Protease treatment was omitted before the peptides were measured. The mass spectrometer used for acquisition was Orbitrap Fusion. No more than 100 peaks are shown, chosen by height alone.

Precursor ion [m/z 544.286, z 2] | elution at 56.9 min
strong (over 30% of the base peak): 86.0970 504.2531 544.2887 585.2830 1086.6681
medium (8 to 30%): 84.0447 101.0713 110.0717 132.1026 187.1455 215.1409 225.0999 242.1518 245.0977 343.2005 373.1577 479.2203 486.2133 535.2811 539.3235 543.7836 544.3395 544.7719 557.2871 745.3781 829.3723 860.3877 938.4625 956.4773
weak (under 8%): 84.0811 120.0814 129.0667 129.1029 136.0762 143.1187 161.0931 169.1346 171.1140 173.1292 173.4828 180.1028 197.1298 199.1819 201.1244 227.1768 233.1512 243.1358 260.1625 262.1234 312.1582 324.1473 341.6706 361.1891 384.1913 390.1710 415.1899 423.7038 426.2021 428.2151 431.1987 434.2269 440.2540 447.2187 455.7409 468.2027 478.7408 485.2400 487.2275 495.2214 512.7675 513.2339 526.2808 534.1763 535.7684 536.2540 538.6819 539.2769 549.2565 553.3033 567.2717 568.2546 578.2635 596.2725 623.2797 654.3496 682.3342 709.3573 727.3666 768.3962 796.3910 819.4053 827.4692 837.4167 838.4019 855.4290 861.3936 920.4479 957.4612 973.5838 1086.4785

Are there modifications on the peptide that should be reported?
No.

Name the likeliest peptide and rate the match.
TLQPVDNSTI
Probability: 0.99

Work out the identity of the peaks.
y_1 132.1026 | y_2 233.1512 | y_4 434.2269 | y_5 549.2565 | y_7 745.3781 | b_2 215.1409 | b_3 343.2005 | b_4 440.2540 | b_5 539.3235 | b_6 654.3496 | b_7 768.3962 | b_8 855.4290 | b_9 956.4773 | y_7-H2O 727.3666 | b_2-H2O 197.1298 | b_8-H2O 837.4167 | b_8-NH3 838.4019 | b_9-H2O 938.4625 | a_2 187.1455 | precursor-H2O^2 535.2811 | precursor^2 544.2887 | PVD internal 312.1582 | PVDN internal 426.2021 | PVDNS internal 513.2339 | immonium Q-NH3 84.0447 | immonium L/I 86.0970 | immonium Q 101.0713